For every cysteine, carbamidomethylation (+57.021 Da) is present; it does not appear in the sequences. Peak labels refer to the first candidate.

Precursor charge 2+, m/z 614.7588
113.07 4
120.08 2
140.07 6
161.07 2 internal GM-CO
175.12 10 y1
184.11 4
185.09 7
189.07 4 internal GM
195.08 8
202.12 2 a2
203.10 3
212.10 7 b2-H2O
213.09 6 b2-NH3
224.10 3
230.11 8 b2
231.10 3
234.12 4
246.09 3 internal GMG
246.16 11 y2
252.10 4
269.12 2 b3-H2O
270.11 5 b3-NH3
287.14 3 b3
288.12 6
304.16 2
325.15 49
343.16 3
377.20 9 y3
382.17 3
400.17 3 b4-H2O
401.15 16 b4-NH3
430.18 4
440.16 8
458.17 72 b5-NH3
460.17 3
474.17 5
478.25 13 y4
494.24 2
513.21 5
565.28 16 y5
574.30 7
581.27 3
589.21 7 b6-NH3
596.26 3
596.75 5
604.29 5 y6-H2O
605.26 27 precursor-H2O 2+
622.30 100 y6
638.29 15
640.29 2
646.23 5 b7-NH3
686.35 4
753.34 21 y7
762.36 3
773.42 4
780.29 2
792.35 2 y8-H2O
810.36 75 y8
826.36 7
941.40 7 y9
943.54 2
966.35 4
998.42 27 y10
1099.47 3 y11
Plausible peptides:
- QTGMGMGSTMAR at M+1 (prob. 55%)
- Q[+0.9840]TGMGMGSTMAR (prob. 35%)
Deamidation and a 13C precursor both add about 1 Da.
Protein match: Solute carrier family 22 member 6 (SLC22A6, Q4U2R8); Position in protein: 455-466; Organism: Homo sapiens; Observed mass: 1227.503 Da (M+1 peak)

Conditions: The sample was obtained from Homo sapiens. Digestion: trypsin. The data were collected using HCD fragmentation.